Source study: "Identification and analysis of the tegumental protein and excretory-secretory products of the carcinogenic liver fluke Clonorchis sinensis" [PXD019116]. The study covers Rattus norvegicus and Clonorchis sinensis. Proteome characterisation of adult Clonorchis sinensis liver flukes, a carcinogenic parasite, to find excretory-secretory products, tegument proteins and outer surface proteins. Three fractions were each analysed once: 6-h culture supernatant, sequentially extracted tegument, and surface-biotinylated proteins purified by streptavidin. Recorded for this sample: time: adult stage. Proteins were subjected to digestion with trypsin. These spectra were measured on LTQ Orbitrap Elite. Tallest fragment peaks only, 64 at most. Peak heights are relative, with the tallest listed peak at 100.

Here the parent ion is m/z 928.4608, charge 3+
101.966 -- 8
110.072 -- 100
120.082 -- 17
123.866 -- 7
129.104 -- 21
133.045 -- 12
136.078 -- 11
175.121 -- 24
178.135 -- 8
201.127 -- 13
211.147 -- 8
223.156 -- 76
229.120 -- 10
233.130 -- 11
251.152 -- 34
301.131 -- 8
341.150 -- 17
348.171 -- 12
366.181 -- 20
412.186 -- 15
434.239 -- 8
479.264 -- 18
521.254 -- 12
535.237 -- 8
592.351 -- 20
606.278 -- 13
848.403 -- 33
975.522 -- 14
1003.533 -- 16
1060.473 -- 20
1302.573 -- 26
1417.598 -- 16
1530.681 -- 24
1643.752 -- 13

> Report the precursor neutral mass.
The value is 2782.361 Da, the product of (m/z − 1.00728) and 3.

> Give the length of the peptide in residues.
25 residues in total.

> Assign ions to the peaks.
175.121 = y1; 535.237 = y4; 606.278 = y5; 848.403 = y7; 1060.473 = y9; 1302.573 = y12; 1417.598 = y13; 1530.681 = y14; 1643.752 = y15; 251.152 = b2; 366.181 = b3; 479.264 = b4; 592.351 = b5; 1003.533 = b9; 348.171 = b3-H2O; 223.156 = a2; 201.127 = ID-CO internal; 211.147 = LP internal; 229.120 = ID internal; 341.150 = PEN internal; 412.186 = PENA internal; 110.072 = imm H; 133.045 = imm C(cam)

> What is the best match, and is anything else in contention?
HIDILPENAHILDGNAPDLEAEC(cam)AR
Confidence: confident

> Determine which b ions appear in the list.
b2, b3, b4, b5 and b9.